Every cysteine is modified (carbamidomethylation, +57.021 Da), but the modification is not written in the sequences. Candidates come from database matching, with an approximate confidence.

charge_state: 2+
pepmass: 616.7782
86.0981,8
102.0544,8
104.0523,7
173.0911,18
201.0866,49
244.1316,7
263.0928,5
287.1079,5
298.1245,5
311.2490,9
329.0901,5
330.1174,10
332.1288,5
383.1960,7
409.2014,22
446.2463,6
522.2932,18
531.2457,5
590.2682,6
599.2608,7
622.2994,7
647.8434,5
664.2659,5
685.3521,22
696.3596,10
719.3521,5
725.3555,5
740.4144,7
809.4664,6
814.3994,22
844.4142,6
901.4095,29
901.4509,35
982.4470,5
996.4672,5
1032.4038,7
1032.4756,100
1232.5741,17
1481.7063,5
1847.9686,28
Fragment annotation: 409.20 [y3 +FDK]; 522.29 [y4 +L]; 685.35 [y5 +Y]; 814.40 [y6 +E]; 1032.48 [y8 +MS]; 201.09 [b2 +AE]; 332.13 [b3 +M]; 244.13 [y2-H2O]; 173.09 [a2]; 86.10 [immonium L/I]; 102.05 [immonium E]; 104.05 [immonium M]
Possible identities:
#1 AEMSEYLFDK - confident, 99%
Modifications: none
Calculated monoisotopic mass: 1231.5431 Da
Precursor error: -1.0 ppm
Intensity explained: 53%
Bond coverage: 6 of 9
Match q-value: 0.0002
Organism: Escherichia coli
Order not fixed by the main ion series: A1-E2, F8-K10

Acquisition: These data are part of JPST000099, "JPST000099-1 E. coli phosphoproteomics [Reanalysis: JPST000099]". Organism: Escherichia coli. Conditions of this sample: extract: phosphopeptide enrichment. Proteins were subjected to digestion with trypsin. Run on TripleTOF 5600.